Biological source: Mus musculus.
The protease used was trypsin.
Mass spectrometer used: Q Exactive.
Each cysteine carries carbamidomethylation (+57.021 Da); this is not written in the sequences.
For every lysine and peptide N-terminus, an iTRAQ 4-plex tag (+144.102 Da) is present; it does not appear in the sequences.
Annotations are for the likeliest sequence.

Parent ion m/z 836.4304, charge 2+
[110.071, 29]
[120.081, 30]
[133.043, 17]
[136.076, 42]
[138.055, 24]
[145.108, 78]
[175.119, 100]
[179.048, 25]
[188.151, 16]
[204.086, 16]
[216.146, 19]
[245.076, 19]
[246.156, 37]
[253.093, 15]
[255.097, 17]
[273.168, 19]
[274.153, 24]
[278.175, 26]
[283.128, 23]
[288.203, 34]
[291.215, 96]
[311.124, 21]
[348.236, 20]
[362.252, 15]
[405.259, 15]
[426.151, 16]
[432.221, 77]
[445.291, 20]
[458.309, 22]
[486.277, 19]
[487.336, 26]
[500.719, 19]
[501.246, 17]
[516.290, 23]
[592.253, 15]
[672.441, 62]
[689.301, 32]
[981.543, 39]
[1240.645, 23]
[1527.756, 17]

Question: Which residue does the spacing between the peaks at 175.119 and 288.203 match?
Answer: The interval measures 113.084 and matches leucine or isoleucine (L/I), residue mass 113.084.

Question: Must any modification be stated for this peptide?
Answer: No modifications to list.

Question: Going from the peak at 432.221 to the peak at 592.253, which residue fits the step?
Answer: Measured gap 160.032 versus residue mass 160.031: a match to cysteine (C) with carbamidomethylation.

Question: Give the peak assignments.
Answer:
imm. H	110.071
imm. C(cam)	133.043
intact tag	145.108
y1	175.119
a1	188.151
b1	216.146
y2	288.203
b3	432.221
b8^2	500.719
b4	592.253
y6	672.441
y9	981.543
y11	1240.645

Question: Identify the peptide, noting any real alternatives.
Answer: ATDCVGHDVATLLR
Posterior probability: 99%
Lower-ranked matches: n/a

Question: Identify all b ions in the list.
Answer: b1, b3, b4 and b8.